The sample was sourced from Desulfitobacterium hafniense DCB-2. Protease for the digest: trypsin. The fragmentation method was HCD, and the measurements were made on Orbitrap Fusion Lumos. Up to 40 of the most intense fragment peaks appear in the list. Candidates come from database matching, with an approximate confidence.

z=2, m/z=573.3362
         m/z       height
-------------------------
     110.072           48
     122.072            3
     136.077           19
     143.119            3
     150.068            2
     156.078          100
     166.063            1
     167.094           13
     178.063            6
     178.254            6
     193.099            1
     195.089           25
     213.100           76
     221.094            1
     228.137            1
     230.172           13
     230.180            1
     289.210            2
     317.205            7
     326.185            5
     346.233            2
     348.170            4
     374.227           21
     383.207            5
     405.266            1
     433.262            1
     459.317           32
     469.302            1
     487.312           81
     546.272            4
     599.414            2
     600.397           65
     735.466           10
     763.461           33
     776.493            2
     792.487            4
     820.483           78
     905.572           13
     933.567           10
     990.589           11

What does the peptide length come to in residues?
9 residues long.

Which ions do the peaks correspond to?
156.078: y1+ +H
213.100: y2+ +G
326.185: y3+ +I
383.207: y4+ +G
546.272: y5+ +Y
317.205: b1+ +[TMT6plex]-S
374.227: b2+ +G
487.312: b3+ +L
600.397: b4+ +I
763.461: b5+ +Y
820.483: b6+ +G
933.567: b7+ +I
990.589: b8+ +G
195.089: y2-H2O+
469.302: b3-H2O+
289.210: a1+
346.233: a2+
459.317: a3+
735.466: a5+
792.487: a6+
905.572: a7+
193.099: YG-CO internal
221.094: YG internal
228.137: GIG internal
110.072: immonium H
136.077: immonium Y
230.172: whole tag

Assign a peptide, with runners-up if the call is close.
1. [TMT6plex]-SGLIYGIGH, probability 99%

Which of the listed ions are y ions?
y1, y2, y3, y4 and y5.